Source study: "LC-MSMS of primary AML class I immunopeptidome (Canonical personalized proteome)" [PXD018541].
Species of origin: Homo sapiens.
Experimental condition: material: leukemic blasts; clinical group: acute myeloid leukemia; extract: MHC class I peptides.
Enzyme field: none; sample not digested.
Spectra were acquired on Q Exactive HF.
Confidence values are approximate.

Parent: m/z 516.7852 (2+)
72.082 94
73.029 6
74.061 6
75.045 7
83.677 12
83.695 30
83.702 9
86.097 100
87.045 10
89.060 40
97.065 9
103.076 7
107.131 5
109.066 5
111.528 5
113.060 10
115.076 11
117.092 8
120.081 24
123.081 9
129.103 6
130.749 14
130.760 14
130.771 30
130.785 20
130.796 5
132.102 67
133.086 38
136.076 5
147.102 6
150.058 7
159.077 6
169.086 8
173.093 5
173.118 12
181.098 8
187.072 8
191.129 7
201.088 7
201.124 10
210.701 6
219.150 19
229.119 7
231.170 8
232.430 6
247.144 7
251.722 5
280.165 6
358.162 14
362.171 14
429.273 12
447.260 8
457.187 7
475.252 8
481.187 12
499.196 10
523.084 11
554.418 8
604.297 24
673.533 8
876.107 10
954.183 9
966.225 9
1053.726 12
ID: FVDLEPTVI
Probability correct: 99%
Other possibilities: -
Precursor error: +1.9 ppm
Explained intensity: 45%
Identified fragments:
Imm-V: 72.082
Imm-T: 74.061
Imm-L/I: 86.097
Imm-F: 120.081
y(1): 132.102
int TV: 201.124
a(2): 219.150
int DL: 229.119
y(2): 231.170
b(2): 247.144
int DLE: 358.162
b(3): 362.171
y(4): 429.273
a(4): 447.260
b(4): 475.252
b(5): 604.297